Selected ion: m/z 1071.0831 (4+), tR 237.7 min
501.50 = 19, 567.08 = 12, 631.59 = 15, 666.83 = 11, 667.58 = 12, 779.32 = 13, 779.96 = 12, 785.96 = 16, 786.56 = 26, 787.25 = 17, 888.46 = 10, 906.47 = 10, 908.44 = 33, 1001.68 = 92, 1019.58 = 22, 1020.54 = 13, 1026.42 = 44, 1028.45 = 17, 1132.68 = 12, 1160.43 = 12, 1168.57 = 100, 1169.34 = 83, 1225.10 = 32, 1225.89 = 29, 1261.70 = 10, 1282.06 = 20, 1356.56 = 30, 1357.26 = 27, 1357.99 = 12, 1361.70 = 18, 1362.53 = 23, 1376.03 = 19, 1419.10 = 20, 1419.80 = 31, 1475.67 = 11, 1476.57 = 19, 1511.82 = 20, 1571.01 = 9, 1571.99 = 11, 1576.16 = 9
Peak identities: {"779.32": "y18^3", "785.96": "y11^2", "787.25": "b7-H2O", "888.46": "b8-H2O", "906.47": "b8", "1001.68": "y24-H2O^3 or b9-H2O", "1019.58": "b9", "1020.54": "b9+i", "1132.68": "b10", "1168.57": "y18^2", "1225.10": "y19^2", "1261.70": "b11", "1356.56": "b24^2", "1361.70": "y21^2 or b34-H2O^3", "1419.10": "y22^2", "1475.67": "y23^2", "1571.01": "y11", "1571.99": "y11+i"}
Assignment: (+229.16)-DGSASGTTLLEALDC(+57.02)ILPPTRPTDK(+229.16)PLRLPLQDVY (90%)
Matched intensity: 47%
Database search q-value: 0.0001
Termini: one end was not made by the enzyme
Order taken from the database: D1-T8, D14-I16, P18-D24, K25-Y35

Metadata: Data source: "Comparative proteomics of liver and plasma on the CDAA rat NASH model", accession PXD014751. The sample was taken from Rattus norvegicus. Digest: trypsin. Instrument: Orbitrap Fusion Lumos (fragmentation by CID). Fragment tolerance: 0.5 m/z.